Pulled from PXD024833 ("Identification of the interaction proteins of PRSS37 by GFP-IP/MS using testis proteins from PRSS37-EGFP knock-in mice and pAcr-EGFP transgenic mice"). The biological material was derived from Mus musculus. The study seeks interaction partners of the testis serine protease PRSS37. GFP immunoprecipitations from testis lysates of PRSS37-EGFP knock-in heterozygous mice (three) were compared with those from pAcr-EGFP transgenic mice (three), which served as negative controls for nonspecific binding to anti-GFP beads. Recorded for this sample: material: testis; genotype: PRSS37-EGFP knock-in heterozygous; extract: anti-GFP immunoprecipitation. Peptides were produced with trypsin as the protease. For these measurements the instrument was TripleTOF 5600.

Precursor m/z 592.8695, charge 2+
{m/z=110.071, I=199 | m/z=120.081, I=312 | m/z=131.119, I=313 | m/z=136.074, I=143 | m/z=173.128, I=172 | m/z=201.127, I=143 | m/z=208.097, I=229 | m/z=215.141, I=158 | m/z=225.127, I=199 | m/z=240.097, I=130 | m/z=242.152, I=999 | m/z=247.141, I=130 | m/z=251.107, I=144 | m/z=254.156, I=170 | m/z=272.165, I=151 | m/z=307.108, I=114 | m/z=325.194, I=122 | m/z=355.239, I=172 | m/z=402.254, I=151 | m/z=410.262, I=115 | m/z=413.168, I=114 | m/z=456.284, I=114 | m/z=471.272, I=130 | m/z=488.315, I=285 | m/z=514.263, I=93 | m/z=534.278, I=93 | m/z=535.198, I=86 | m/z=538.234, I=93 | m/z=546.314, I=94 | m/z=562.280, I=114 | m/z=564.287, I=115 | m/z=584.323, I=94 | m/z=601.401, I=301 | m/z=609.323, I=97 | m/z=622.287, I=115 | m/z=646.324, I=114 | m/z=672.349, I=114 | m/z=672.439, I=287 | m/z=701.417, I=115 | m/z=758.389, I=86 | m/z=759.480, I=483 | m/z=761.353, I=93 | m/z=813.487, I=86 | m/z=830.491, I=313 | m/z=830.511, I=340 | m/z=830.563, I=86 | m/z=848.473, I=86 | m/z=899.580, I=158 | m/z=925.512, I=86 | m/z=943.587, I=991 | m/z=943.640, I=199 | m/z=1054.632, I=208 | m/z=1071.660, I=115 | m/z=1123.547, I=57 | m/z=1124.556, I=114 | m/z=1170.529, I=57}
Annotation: y4 at 488.32 | y5 +I at 601.40 | y6 +A at 672.44 | y7 +S at 759.48 | y8 +A at 830.51 | y9 +L at 943.59 | y10 +Q at 1071.66 | b2 +LQ at 242.15 | b3 +L at 355.24 | y8-NH3 at 813.49 | y10-NH3 at 1054.63 | b2-NH3 at 225.13 | TL internal at 215.14
Call: LQLASAIVTLR
Confidence in the match: 99%
Modified residues: none
Formula: C53H97N15O15
Calculated mass: 1183.7289 Da
Error: -3.7 ppm
Share of listed intensity explained: 44%
Bonds covered: 7 of 10
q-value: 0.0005
Protein's organism: Mus musculus
Neutral mass: 1183.724 Da